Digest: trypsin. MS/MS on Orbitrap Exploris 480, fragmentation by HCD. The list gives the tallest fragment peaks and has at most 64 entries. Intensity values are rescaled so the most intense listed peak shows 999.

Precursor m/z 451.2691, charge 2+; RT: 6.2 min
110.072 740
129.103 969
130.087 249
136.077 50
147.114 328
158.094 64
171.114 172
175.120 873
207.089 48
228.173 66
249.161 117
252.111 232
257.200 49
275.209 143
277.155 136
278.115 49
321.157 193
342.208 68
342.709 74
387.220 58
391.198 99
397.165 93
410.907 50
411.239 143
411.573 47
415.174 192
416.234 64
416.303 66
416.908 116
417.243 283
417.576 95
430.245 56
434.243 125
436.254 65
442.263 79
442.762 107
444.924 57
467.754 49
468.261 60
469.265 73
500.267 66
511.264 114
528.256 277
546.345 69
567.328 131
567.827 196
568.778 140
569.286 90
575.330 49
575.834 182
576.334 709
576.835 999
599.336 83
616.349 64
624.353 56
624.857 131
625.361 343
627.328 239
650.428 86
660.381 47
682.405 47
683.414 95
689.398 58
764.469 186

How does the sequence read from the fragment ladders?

From precursor m/z 451.2691 and charge 2+, the neutral mass comes to 900.524 Da.

The y series goes from the C-terminus, and its starting value is water plus a proton (19.018):
y1 147.114: +128.096 = K
y2 275.209: +128.095 = K
y ion 650.428: +375.219 = residues left unassigned
y ion 764.469: +114.041 = N
From the last y ion to the intact peptide (MH+): 137.06 = H

Beginning at a proton (1.007), read the b ions from the N-terminus:
b2 252.111: +251.104 = a gap (could be H + N, in either order)
b3 415.174: +163.063 = Y
b4 528.256: +113.082 = L/I
b5 627.328: +99.072 = V
Interval from the last b ion to the full peptide (MH+ less H2O): 256.19 = a mass that would fit K + K

Result: HNYLVKK, 900.518 Da (calculated). These steps cannot tell L from I.

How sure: confident, 99%
Assigned peaks:
ion	m/z
imm H	110.072
y(1)-H2O	129.103
y(1)-NH3	130.087
imm Y	136.077
y(1)	147.114
b(2)	252.111
y(2)-H2O	257.200
y(2)	275.209
int NYL	391.198
b(3)-H2O	397.165
b(3)	415.174
parent-H2O^2	442.263
a(4)	500.267
b(4)	528.256
a(5)	599.336
b(5)	627.328
y(5)	650.428
y(6)	764.469